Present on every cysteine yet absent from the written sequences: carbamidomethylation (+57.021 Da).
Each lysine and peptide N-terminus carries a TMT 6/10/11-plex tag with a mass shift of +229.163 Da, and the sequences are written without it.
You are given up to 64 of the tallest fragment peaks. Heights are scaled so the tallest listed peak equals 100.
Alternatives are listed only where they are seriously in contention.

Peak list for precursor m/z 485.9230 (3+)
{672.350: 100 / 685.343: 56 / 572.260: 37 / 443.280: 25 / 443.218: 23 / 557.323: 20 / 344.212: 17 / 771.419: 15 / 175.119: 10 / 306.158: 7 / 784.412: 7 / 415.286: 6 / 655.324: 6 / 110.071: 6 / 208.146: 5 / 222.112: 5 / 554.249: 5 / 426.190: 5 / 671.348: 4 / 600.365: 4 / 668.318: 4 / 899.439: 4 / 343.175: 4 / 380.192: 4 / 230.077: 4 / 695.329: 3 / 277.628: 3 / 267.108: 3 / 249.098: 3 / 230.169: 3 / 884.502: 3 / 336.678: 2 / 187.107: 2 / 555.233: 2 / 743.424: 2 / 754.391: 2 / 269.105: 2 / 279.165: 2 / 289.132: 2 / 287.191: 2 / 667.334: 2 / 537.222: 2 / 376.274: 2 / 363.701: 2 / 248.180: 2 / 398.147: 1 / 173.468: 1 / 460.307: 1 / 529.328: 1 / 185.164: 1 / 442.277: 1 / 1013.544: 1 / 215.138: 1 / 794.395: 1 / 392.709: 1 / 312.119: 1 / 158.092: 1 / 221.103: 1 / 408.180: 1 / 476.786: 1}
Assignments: y1 +R = 175.119; y2 +M = 306.158; y3 +H = 443.218; y3^2 = 222.112; y4 +E = 572.260; y5 +L = 685.343; y5^2 = 343.175; y6 +V = 784.412; y6^2 = 392.709; y7 +D = 899.439; b1 +G = 287.191; b2 +G = 344.212; b3 +V = 443.280; b4 +N = 557.323; b5 +D = 672.350; b6 +V = 771.419; b7 +L = 884.502; b8 +E = 1013.544; y1-17 = 158.092; y2-17 = 289.132; y3-17 = 426.190; y4-18 = 554.249; y4-17 = 555.233; y4-18^2 = 277.628; y5-18 = 667.334; y5-17 = 668.318; b5-17 = 655.324; b6-17 = 754.391; a3 = 415.286; a4 = 529.328; a6 = 743.424; internal ND = 230.077; internal EH-18 = 249.098; internal EH = 267.108; internal HM = 269.105; internal LEH = 380.192; internal EHM = 398.147; immonium H = 110.071; cleaved tag = 230.169
Candidates, best first: {"GGVNDVLEHMR": 0.99}
Modified residues: only the fixed ones; Formula: C58[13C]4H103N18[15N]O19S; Theoretical neutral mass: 1454.7503 Da; Matched intensity: 91%; Backbone bonds with an ion: 10 of 10; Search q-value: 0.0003; From protein: Glucose-6-phosphate isomerase (CTHT_0035120, G0S6P5); Taxon: Chaetomium thermophilum

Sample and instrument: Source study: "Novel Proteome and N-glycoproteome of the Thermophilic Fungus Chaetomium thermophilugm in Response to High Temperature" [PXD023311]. The specimen is from Thermochaetoides thermophila. Peptides were produced with trypsin as the protease. The peptide ions were fragmented by HCD; the mass spectrometer was Q Exactive Plus.